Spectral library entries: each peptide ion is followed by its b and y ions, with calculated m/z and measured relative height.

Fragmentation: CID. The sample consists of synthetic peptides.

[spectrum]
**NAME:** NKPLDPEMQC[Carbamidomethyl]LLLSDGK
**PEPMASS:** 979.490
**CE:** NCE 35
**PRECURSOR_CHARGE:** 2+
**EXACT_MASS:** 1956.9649
m/z:406.193, abundance:4, label:y4 | m/z:519.277, abundance:4, label:y5 |
m/z:568.309, abundance:25, label:b5 | m/z:632.361, abundance:3, label:y6 |
m/z:695.839, abundance:3, label:y12++ | m/z:745.445, abundance:1, label:y7 |
m/z:753.352, abundance:2, label:y13++ | m/z:776.897, abundance:1, label:b13++ |
m/z:794.404, abundance:1, label:b7 | m/z:858.421, abundance:38, label:y15++ |
m/z:877.926, abundance:2, label:b15++ | m/z:905.476, abundance:3, label:y8 |
m/z:906.437, abundance:1, label:b16++ | m/z:922.468, abundance:4, label:y16++ |
m/z:925.445, abundance:2, label:b8 | m/z:1033.535, abundance:3, label:y9 |
m/z:1053.503, abundance:2, label:b9 | m/z:1164.575, abundance:5, label:y10 |
m/z:1293.618, abundance:1, label:y11 | m/z:1326.618, abundance:3, label:b11 |
m/z:1390.671, abundance:100, label:y12 | m/z:1439.702, abundance:5, label:b12 |
m/z:1505.697, abundance:10, label:y13 | m/z:1552.786, abundance:7, label:b13 |
m/z:1618.781, abundance:2, label:y14 | m/z:1639.818, abundance:1, label:b14 |
m/z:1715.834, abundance:33, label:y15 | m/z:1754.845, abundance:7, label:b15

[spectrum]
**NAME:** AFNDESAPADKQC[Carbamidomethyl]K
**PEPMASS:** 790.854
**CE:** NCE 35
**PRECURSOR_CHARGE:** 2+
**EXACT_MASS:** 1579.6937
m/z:307.143, abundance:5, label:y2 | m/z:333.156, abundance:2, label:b3 |
m/z:423.711, abundance:2, label:y7++ | m/z:435.202, abundance:5, label:y3 |
m/z:448.183, abundance:5, label:b4 | m/z:563.297, abundance:24, label:y4 |
m/z:567.266, abundance:9, label:y10++ | m/z:577.225, abundance:3, label:b5 |
m/z:624.780, abundance:5, label:y11++ | m/z:664.257, abundance:4, label:b6 |
m/z:678.324, abundance:7, label:y5 | m/z:681.801, abundance:22, label:y12++ |
m/z:717.801, abundance:10, label:b13++ | m/z:735.294, abundance:8, label:b7 |
m/z:749.361, abundance:3, label:y6 | m/z:755.336, abundance:6, label:y13++ |
m/z:846.414, abundance:100, label:y7 | m/z:903.384, abundance:1, label:b9 |
m/z:917.451, abundance:21, label:y8 | m/z:1004.483, abundance:31, label:y9 |
m/z:1018.411, abundance:6, label:b10 | m/z:1133.526, abundance:13, label:y10 |
m/z:1146.506, abundance:2, label:b11 | m/z:1248.552, abundance:4, label:y11 |
m/z:1274.565, abundance:4, label:b12 | m/z:1362.595, abundance:3, label:y12 |
m/z:1434.595, abundance:3, label:b13

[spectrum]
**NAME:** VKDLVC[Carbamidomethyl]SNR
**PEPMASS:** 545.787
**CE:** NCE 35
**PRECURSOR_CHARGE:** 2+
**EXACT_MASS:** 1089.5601
m/z:175.119, abundance:2, label:y1 | m/z:228.171, abundance:11, label:b2 |
m/z:228.644, abundance:2, label:b4++ | m/z:289.162, abundance:2, label:y2 |
m/z:343.198, abundance:11, label:b3 | m/z:376.194, abundance:8, label:y3 |
m/z:456.282, abundance:8, label:b4 | m/z:496.253, abundance:37, label:y8++ |
m/z:536.225, abundance:55, label:y4 | m/z:555.350, abundance:7, label:b5 |
m/z:635.293, abundance:31, label:y5 | m/z:715.381, abundance:4, label:b6 |
m/z:748.377, abundance:24, label:y6 | m/z:863.404, abundance:100, label:y7 |
m/z:916.456, abundance:2, label:b8

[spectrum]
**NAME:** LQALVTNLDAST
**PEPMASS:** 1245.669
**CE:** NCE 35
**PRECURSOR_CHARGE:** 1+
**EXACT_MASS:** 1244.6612
m/z:393.162, abundance:2, label:y4 | m/z:426.271, abundance:2, label:b4 |
m/z:506.246, abundance:3, label:y5 | m/z:525.340, abundance:4, label:b5 |
m/z:620.289, abundance:3, label:y6 | m/z:626.387, abundance:5, label:b6 |
m/z:721.336, abundance:12, label:y7 | m/z:740.430, abundance:6, label:b7 |
m/z:820.405, abundance:4, label:y8 | m/z:853.514, abundance:29, label:b8 |
m/z:933.489, abundance:9, label:y9 | m/z:968.541, abundance:37, label:b9 |
m/z:1004.526, abundance:18, label:y10 | m/z:1039.578, abundance:63, label:b10 |
m/z:1126.610, abundance:100, label:b11 | m/z:1132.584, abundance:1, label:y11

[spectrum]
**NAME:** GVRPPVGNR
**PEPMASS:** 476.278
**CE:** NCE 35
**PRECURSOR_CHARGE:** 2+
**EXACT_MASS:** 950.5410
m/z:157.097, abundance:5, label:b2 | m/z:175.119, abundance:8, label:y1 |
m/z:254.156, abundance:1, label:b5++ | m/z:271.656, abundance:3, label:y5++ |
m/z:289.162, abundance:1, label:y2 | m/z:313.198, abundance:51, label:b3 |
m/z:320.182, abundance:20, label:y6++ | m/z:346.183, abundance:3, label:y3 |
m/z:398.233, abundance:4, label:y7++ | m/z:410.251, abundance:1, label:b4 |
m/z:445.252, abundance:7, label:y4 | m/z:447.767, abundance:2, label:y8++ |
m/z:542.305, abundance:8, label:y5 | m/z:606.372, abundance:13, label:b6 |
m/z:639.357, abundance:100, label:y6 | m/z:663.394, abundance:5, label:b7 |
m/z:777.437, abundance:13, label:b8 | m/z:795.458, abundance:6, label:y7

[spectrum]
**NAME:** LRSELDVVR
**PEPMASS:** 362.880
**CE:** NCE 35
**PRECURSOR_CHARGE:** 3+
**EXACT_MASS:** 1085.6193
m/z:175.119, abundance:10, label:y1 | m/z:187.132, abundance:27, label:y3++ |
m/z:243.637, abundance:9, label:b4++ | m/z:244.645, abundance:33, label:y4++ |
m/z:270.192, abundance:13, label:b2 | m/z:274.187, abundance:90, label:y2 |
m/z:300.179, abundance:76, label:b5++ | m/z:301.187, abundance:15, label:y5++ |
m/z:357.224, abundance:11, label:b3 | m/z:357.693, abundance:2, label:b6++ |
m/z:373.256, abundance:71, label:y3 | m/z:407.227, abundance:59, label:b7++ |
m/z:409.224, abundance:5, label:y7++ | m/z:456.761, abundance:3, label:b8++ |
m/z:486.267, abundance:60, label:b4 | m/z:487.275, abundance:16, label:y8++ |
m/z:488.283, abundance:100, label:y4 | m/z:599.351, abundance:27, label:b5 |
m/z:601.367, abundance:16, label:y5 | m/z:714.378, abundance:19, label:b6

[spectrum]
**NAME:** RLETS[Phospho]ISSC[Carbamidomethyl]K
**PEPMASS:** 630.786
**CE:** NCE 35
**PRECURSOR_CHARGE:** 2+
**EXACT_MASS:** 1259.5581
m/z:270.192, abundance:22, label:b2 | m/z:297.649, abundance:2, label:y5++ |
m/z:307.143, abundance:30, label:y2 | m/z:334.144, abundance:3, label:b5++ |
m/z:381.149, abundance:7, label:y6++ | m/z:390.686, abundance:1, label:b6++ |
m/z:394.175, abundance:49, label:y3 | m/z:399.235, abundance:47, label:b3 |
m/z:434.202, abundance:13, label:b7++ | m/z:477.718, abundance:6, label:b8++ |
m/z:481.208, abundance:100, label:y4 | m/z:496.194, abundance:4, label:y8++ |
m/z:500.283, abundance:30, label:b4 | m/z:552.736, abundance:12, label:y9++ |
m/z:557.734, abundance:21, label:b9++ | m/z:594.292, abundance:83, label:y5 |
m/z:761.290, abundance:17, label:y6 | m/z:780.365, abundance:8, label:b6 |
m/z:862.338, abundance:20, label:y7 | m/z:867.397, abundance:5, label:b7 |
m/z:954.429, abundance:2, label:b8 | m/z:991.380, abundance:3, label:y8 |
m/z:1104.464, abundance:1, label:y9 | m/z:1114.460, abundance:11, label:b9

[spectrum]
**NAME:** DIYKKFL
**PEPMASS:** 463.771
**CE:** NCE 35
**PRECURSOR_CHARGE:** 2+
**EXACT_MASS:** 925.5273
m/z:229.118, abundance:21, label:b2 | m/z:268.184, abundance:1, label:y4++ |
m/z:279.170, abundance:13, label:y2 | m/z:349.715, abundance:53, label:y5++ |
m/z:392.182, abundance:6, label:b3 | m/z:398.224, abundance:20, label:b6++ |
m/z:406.257, abundance:74, label:y6++ | m/z:407.265, abundance:64, label:y3 |
m/z:520.277, abundance:2, label:b4 | m/z:535.360, abundance:24, label:y4 |
m/z:648.372, abundance:14, label:b5 | m/z:698.424, abundance:100, label:y5 |
m/z:795.440, abundance:8, label:b6

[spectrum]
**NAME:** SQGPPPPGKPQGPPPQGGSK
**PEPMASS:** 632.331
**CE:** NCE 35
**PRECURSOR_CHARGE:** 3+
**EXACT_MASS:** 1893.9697
m/z:216.098, abundance:5, label:b2 | m/z:273.119, abundance:2, label:b3 |
m/z:476.746, abundance:2, label:y10++ | m/z:525.272, abundance:5, label:y11++ |
m/z:666.357, abundance:4, label:y14++ | m/z:714.883, abundance:9, label:y15++ |
m/z:763.410, abundance:44, label:y16++ | m/z:767.405, abundance:1, label:y8 |
m/z:811.936, abundance:22, label:y17++ | m/z:824.426, abundance:1, label:y9 |
m/z:831.423, abundance:2, label:b18++ | m/z:840.447, abundance:100, label:y18++ |
m/z:846.447, abundance:1, label:b9

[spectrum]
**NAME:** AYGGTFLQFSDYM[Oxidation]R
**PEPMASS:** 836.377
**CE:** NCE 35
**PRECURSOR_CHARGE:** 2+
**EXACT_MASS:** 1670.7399
m/z:322.154, abundance:5, label:y2 | m/z:349.151, abundance:2, label:b4 |
m/z:450.198, abundance:4, label:b5 | m/z:481.705, abundance:2, label:y7++ |
m/z:485.218, abundance:32, label:y3 | m/z:597.267, abundance:13, label:b6 |
m/z:600.245, abundance:47, label:y4 | m/z:611.782, abundance:3, label:y9++ |
m/z:662.306, abundance:3, label:y10++ | m/z:687.277, abundance:91, label:y5 |
m/z:690.816, abundance:13, label:y11++ | m/z:710.351, abundance:52, label:b7 |
m/z:719.327, abundance:55, label:y12++ | m/z:800.859, abundance:5, label:y13++ |
m/z:962.404, abundance:100, label:y7 | m/z:985.478, abundance:28, label:b9 |
m/z:1072.510, abundance:16, label:b10 | m/z:1075.488, abundance:65, label:y8 |
m/z:1187.537, abundance:16, label:b11 | m/z:1222.556, abundance:41, label:y9 |
m/z:1323.604, abundance:7, label:y10 | m/z:1350.600, abundance:3, label:b12 |
m/z:1380.625, abundance:3, label:y11 | m/z:1437.647, abundance:7, label:y12 |
m/z:1497.635, abundance:5, label:b13